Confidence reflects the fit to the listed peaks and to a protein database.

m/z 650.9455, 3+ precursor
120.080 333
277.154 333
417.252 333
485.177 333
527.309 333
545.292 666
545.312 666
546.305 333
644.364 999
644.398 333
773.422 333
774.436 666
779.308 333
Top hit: FFGGDS[Phospho]GEWDEVQLER
ID confidence: 90%
Could also be: none
Modified residues: phosphorylation on S6; Formula: C83H116N21O32P; Calculated mass: 1949.7833 Da; Error: +16.1 ppm; Bonds covered: 4 of 15; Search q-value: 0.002; Taxon: Chlamydomonas reinhardtii; Precursor neutral mass: 1949.815 Da
Annotation:
120.080 333 immonium F
277.154 333 n/a
417.252 333 y3
485.177 333 n/a
527.309 333 n/a
545.292 666 n/a
545.312 666 y4
546.305 333 n/a
644.364 999 y5
644.398 333 n/a
773.422 333 y6
774.436 666 n/a
779.308 333 b8-H3PO4

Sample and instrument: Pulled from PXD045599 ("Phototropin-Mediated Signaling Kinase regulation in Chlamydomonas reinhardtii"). Sample origin: Chlamydomonas reinhardtii. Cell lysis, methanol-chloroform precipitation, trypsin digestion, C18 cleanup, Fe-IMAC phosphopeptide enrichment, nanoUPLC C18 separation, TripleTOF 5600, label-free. Enzyme used for proteolysis: trypsin. The measurements were made on TripleTOF 5600.